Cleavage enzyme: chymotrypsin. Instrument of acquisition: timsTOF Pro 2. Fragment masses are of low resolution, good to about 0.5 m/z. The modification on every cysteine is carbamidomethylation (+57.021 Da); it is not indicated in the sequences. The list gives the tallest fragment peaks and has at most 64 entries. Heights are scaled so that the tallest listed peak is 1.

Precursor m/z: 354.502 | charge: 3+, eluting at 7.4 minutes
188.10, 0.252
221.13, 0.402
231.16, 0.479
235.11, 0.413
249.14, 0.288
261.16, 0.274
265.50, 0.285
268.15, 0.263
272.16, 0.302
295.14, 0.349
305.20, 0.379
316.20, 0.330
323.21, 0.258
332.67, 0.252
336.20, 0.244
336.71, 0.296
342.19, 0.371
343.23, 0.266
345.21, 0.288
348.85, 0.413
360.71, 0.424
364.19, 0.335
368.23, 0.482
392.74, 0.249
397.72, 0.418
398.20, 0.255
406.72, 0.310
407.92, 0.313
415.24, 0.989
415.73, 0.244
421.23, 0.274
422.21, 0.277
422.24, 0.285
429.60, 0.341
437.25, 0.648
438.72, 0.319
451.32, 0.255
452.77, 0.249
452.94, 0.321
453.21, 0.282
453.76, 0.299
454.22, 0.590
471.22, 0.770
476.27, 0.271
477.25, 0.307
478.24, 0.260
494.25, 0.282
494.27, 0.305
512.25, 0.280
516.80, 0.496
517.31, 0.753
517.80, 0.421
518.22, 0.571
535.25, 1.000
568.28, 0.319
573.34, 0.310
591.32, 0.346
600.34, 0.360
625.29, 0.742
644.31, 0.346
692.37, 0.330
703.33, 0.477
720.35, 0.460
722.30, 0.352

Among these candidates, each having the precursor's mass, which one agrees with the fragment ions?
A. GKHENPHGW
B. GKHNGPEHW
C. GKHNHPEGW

Answer B: GKHNGPEHW. The number of matched b and y ions is 4 for A, 12 for B and 6 for C.

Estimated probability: 99%
Peak assignments:
295.14 a(3)
323.21 b(3)
342.19 y(2)
348.85 precursor-H2O+++
360.71 b(7)++
437.25 b(4)
438.72 y(7)++
453.21 y(3)-H2O
471.22 y(3)
476.27 b(5)-H2O
494.27 b(5)
568.28 y(4)
591.32 b(6)
625.29 y(5)
720.35 b(7)